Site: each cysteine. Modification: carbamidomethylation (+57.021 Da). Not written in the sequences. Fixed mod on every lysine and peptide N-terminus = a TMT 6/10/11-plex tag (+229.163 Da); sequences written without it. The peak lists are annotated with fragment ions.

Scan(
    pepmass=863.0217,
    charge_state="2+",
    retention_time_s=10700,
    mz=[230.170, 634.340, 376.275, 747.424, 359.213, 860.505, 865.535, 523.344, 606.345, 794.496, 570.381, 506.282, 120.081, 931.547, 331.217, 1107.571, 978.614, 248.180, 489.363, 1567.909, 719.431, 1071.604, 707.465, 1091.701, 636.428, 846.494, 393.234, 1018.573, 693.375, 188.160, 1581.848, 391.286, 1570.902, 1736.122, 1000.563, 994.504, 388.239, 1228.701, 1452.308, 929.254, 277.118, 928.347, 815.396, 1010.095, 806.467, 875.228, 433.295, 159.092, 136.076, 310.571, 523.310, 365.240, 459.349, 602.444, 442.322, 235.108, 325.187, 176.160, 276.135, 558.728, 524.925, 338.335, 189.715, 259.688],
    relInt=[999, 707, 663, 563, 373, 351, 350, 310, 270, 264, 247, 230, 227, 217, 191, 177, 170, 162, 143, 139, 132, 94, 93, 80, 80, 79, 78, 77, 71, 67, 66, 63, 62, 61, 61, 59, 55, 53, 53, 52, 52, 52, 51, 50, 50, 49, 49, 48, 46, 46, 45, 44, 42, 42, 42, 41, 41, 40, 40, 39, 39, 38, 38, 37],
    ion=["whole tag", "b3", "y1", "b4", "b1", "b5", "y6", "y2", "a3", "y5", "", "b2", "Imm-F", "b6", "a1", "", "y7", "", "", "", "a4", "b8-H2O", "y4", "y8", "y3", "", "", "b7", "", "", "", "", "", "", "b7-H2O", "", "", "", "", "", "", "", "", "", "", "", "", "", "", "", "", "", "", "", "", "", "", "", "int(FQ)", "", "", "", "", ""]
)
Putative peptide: EFQLLASALFK
Confidence: secure
PTMs: only the fixed ones | Chemical formula: C77[13C]8H135N15[15N]2O20 | Explained intensity: 71% | Protein match: Muskelin (MKLN1, Q9UL63) | Species: Homo sapiens | Residues whose order the peaks leave open: none

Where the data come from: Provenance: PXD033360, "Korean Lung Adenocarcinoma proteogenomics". The sample under study is from Homo sapiens. The sample: material: lung tissue; clinical group: never-smoker lung adenocarcinoma without EGFR or ALK alteration; extract: tryptic peptides, high-pH reversed-phase fraction, global proteome; fraction: 2. Protease for the digest: trypsin. The peptide ions were fragmented by HCD; the mass spectrometer was Q Exactive.